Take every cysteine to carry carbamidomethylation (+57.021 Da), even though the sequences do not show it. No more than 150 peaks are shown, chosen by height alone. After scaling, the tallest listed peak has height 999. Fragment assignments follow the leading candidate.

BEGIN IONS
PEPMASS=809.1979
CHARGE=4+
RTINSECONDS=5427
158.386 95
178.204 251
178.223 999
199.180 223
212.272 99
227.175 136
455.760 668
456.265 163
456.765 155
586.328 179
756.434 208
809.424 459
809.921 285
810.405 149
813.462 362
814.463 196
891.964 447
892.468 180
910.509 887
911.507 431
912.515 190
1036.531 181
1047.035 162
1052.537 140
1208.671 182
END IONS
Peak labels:
199.180: a2
227.175: b2
455.760: y9^2
456.265: y9^2 M+1
456.765: y9^2 M+2
586.328: y5
756.434: y7
813.462: y8
814.463: y8 M+1
910.509: y9
911.507: y9 M+1
912.515: y9 M+2
1208.671: y22^2
First choice: ILTFLETYLASGHQK[GG]PLPTVPGGLSPVQR (60%)

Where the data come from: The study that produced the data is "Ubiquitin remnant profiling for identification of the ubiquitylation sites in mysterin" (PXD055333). The sample comes from Homo sapiens. Sample conditions: strain: HEK293T; material: cells; genotype: mysterin RING finger mutant (H4014N) overexpression; extract: K-ε-GG ubiquitin remnant peptide enrichment. Digestion: trypsin. Spectra were recorded on Orbitrap Fusion Lumos using HCD fragmentation.